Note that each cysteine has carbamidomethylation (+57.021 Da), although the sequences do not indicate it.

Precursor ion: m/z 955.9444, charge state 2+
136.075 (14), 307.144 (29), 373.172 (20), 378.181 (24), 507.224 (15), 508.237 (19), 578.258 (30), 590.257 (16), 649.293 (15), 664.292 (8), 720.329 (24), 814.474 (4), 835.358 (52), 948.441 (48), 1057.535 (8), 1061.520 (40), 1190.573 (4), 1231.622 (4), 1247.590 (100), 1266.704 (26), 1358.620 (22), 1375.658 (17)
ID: LGSDYQGELLDAAAEACK 99%
Elemental formula: C80H127N21O31S | Calculated monoisotopic mass: 1909.8728 Da | Precursor error: +0.8 ppm | Bond coverage: 13 of 17 | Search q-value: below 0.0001 | Species: Pseudomonas putida | Neutral mass: 1909.874 Da
Peak labels: 136.08 -> imm Y, 307.14 -> y2, 373.17 -> b4, 378.18 -> y3, 507.22 -> y4, 578.26 -> y5, 649.29 -> y6, 664.29 -> b6, 720.33 -> y7, 835.36 -> y8, 948.44 -> y9, 1061.52 -> y10, 1190.57 -> y11, 1247.59 -> y12, 1358.62 -> y13-NH3, 1375.66 -> y13

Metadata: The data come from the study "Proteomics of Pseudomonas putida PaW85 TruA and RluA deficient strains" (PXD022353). The sample was obtained from Pseudomonas putida KT2440. Sample conditions: strain: PaW85 (KT2440 isogenic); material: whole cells; genotype: wild type; medium: M9 glucose + casamino acids; time: mid-log phase. Proteolysis was carried out with trypsin. Acquisition instrument: LTQ Orbitrap XL.